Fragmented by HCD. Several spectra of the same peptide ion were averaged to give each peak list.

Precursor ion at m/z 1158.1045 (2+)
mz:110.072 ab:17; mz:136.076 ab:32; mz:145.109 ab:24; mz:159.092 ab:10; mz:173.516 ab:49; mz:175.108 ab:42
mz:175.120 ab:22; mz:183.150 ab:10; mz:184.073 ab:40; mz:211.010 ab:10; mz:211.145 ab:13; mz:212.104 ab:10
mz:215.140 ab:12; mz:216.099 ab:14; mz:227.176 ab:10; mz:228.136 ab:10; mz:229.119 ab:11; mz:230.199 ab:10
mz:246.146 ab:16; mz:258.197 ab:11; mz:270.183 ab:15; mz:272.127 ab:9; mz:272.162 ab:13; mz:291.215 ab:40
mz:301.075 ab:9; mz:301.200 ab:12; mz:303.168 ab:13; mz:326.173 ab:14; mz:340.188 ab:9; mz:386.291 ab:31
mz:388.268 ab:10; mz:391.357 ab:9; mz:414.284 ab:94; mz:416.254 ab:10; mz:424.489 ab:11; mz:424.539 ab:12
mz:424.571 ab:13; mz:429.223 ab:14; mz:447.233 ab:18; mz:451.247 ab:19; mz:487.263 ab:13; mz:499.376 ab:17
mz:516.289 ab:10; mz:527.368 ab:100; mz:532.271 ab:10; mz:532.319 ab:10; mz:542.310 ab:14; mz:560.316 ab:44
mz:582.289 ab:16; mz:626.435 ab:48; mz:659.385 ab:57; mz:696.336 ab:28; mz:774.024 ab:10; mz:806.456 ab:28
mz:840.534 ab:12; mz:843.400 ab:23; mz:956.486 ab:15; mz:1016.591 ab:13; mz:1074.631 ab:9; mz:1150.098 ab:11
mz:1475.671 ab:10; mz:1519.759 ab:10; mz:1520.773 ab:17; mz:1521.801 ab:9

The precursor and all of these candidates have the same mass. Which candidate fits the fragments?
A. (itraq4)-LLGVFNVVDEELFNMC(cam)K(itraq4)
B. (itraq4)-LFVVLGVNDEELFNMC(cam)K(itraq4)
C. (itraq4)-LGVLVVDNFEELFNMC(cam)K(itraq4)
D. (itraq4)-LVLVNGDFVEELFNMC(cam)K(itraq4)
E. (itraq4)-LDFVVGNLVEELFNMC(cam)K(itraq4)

Choice C, (itraq4)-LGVLVVDNFEELFNMC(cam)K(itraq4). Matching the b and y ions to the spectrum gives 8 for A, 7 for B, 12 for C, 7 for D and 7 for E.

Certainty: firm
Peak assignments:
291.215 → y1
451.247 → y2
582.289 → y3
696.336 → y4
843.400 → y5
956.486 → y6
1475.671 → y10
258.197 → b1
414.284 → b3
527.368 → b4
626.435 → b5
840.534 → b7
230.199 → a1
386.291 → a3
499.376 → a4
270.183 → internal GVL
145.109 → intact tag